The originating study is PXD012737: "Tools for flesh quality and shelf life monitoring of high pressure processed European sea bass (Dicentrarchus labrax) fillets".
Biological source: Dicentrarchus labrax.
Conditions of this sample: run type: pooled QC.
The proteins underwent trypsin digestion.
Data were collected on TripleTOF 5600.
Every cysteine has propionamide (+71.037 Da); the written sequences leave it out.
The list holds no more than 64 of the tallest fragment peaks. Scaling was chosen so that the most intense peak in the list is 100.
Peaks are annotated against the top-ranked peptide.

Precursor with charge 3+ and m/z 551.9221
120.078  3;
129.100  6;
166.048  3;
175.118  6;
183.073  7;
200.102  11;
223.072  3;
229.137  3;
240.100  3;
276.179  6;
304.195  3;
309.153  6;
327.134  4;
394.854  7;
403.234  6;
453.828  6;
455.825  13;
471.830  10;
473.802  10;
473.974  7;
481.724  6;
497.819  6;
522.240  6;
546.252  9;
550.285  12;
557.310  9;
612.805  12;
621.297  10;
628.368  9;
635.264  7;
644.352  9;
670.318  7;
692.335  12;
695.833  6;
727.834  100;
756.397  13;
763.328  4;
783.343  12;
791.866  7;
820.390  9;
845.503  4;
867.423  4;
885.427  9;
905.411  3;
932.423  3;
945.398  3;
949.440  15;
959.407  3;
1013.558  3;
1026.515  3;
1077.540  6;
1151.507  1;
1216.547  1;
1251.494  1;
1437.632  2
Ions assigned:
- y1 +R, 175.118
- y3 +VE, 403.234
- y5 +AM[Oxidation], 621.297
- y6 +A, 692.335
- y7 +Q, 820.390
- y8 +E, 949.440
- y9 +K, 1077.540
- y10++ +F, 612.805
- y11++ +D, 670.318
- y12++ +D, 727.834
- y13++ +Q, 791.866
- b2 +AQ, 200.102
- y7-CH4SO, 756.397
- y8-NH3, 932.423
- y12-NH3, 1437.632
- y12-CH4SO++, 695.833
- y13-NH3++, 783.343
- b2-NH3, 183.073
- b8-NH3, 945.398
- parent-NH3+++, 546.252
Ranking:
#1 AQDDFKEQAAM[Oxidation]VER (0.99)
Modifications: oxidation on M11 | Precursor error: -1.2 ppm | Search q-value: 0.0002